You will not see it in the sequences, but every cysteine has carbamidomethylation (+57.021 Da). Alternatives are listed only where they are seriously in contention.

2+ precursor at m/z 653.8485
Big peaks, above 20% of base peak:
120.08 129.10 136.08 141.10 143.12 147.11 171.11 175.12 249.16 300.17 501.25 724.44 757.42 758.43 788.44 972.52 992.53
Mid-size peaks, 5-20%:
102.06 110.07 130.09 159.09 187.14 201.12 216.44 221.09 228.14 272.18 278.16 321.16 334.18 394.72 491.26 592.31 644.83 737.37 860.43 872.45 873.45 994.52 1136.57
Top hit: GIGSGFPVGAM[Oxidation]LGK 90%
PTMs: oxidation on M11; Molecular formula: C58H95N15O17S; Theoretical neutral mass: 1305.6751 Da; Mass error: +5.6 ppm; Backbone bonds with an ion: 6 of 13; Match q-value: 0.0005; Order taken from the database: G1-I2, G5-F6, P7-V8, G9-G13
Peak annotations: Imm-F = 120.08, y1-18 = 129.10, y1-17 = 130.09, a2 = 143.12, y1 = 147.11, b2 = 171.11, b3 = 228.14, y8^2 = 394.72, b6-18 = 501.25, y6 = 592.31, y8-64 = 724.44, y8 = 788.44, y10 = 992.53

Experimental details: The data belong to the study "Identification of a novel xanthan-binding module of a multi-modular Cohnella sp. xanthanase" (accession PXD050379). The sample originates from Cohnella sp. Proteins were digested with trypsin. Data were collected with HCD fragmentation on Q Exactive HF.